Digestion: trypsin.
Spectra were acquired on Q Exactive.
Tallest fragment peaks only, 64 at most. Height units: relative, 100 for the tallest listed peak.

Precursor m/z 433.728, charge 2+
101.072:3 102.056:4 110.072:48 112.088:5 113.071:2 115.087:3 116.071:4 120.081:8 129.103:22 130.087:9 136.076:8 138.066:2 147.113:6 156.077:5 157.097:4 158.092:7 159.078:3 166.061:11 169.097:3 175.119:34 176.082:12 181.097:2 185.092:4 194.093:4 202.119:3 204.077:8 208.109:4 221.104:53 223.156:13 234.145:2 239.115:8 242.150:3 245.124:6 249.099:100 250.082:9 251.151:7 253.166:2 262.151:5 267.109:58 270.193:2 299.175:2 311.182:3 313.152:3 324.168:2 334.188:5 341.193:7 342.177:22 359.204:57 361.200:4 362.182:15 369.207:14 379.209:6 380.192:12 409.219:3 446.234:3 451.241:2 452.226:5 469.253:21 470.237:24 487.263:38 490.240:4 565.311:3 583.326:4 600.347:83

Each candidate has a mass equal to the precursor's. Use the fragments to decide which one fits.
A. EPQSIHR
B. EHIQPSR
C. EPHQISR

B fits best.

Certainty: 99%
Fragment matches: 101.07 = imm. Q | 102.06 = a(1) | 110.07 = imm. H | 112.09 = imm. R-NH3 | 157.10 = internal-PS-CO | 158.09 = y(1)-NH3 | 175.12 = y(1) | 185.09 = internal-PS | 223.16 = internal-HI-CO | 239.12 = a(2) | 242.15 = internal-IQ | 245.12 = y(2)-NH3 | 249.10 = b(2)-H2O | 251.15 = internal-HI | 262.15 = y(2) | 267.11 = b(2) | 313.15 = internal-QPS | 341.19 = y(3)-H2O | 342.18 = y(3)-NH3 | 359.20 = y(3) | 362.18 = b(3)-H2O | 369.21 = y(6)²⁺ | 379.21 = internal-HIQ | 380.19 = b(3) | 469.25 = y(4)-H2O | 470.24 = y(4)-NH3 | 487.26 = y(4) | 490.24 = b(4)-H2O | 583.33 = y(5)-NH3 | 600.35 = y(5)